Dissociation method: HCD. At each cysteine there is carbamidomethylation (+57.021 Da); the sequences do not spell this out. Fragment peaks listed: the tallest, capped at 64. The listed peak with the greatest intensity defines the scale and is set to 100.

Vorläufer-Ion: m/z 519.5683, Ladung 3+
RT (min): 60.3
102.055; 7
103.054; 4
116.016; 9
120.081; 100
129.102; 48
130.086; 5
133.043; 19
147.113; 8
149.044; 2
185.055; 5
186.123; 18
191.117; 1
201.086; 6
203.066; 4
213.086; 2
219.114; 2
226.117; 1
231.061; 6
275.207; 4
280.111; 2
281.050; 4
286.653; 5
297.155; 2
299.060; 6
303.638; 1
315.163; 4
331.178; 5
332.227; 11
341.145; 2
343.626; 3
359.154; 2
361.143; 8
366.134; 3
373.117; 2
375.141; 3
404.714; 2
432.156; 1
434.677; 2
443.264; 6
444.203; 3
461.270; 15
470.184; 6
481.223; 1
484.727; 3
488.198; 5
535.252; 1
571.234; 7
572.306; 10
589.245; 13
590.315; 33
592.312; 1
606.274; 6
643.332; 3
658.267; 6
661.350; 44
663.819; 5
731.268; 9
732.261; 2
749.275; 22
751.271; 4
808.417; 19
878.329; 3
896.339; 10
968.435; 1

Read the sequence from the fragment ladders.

The precursor, m/z 519.5683 with charge state 3+, has neutral mass 1555.683 Da.

y series, read from the C-terminus, beginning at water plus a proton (19.018):
y1 147.113: +128.095 = K
y2 275.207: +128.094 = K
y3 332.227: +57.020 = G
y4 461.270: +129.043 = E
y5 590.315: +129.045 = E
y6 661.350: +71.035 = A
y7 808.417: +147.067 = F
Remainder from the last y ion to MH+: 748.27 = a gap (residues unknown)

b series, read from the N-terminus, beginning at a proton (1.007):
b2 231.061: +230.054 = a gap consistent with D + D
b3 359.154: +128.093 = K
b4 488.198: +129.044 = E
b5 589.245: +101.047 = T
b6 749.275: +160.030 = C(+57.02)
b7 896.339: +147.064 = F

Partial sequence: <gap 230.054>KETCFAEEGKK.

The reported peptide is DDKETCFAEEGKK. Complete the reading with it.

The gap of 230.054 is DD, calculated 230.054.
The whole peptide comes to 1555.682 Da, against 1555.683 measured.

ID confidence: 99%
Fragment ions: y1+ = 147.113, y2+ = 275.207, y3+ = 332.227, y4+ = 461.270, y5+ = 590.315, y6+ = 661.350, y6++ = 331.178, y7+ = 808.417, y7++ = 404.714, y8++ = 484.727, y9++ = 535.252, y11++ = 663.819, y12+++ = 481.223, b2+ = 231.061, b3+ = 359.154, b4+ = 488.198, b5+ = 589.245, b6+ = 749.275, b6++ = 375.141, b7+ = 896.339, y1-H2O+ = 129.102, y1-NH3+ = 130.086, y4-H2O+ = 443.264, y5-H2O+ = 572.306, y5-H2O++ = 286.653, b3-H2O+ = 341.145, b4-H2O+ = 470.184, b5-H2O+ = 571.234, b6-H2O+ = 731.268, b6-H2O++ = 366.134, b7-H2O+ = 878.329, a2+ = 203.066, int. GK = 186.123, int. FA-CO = 191.117, int. AE = 201.086, int. FA = 219.114, int. EGK-H2O = 297.155, int. EGK = 315.163, E immonium = 102.055, F immonium = 120.081, C(cam) immonium = 133.043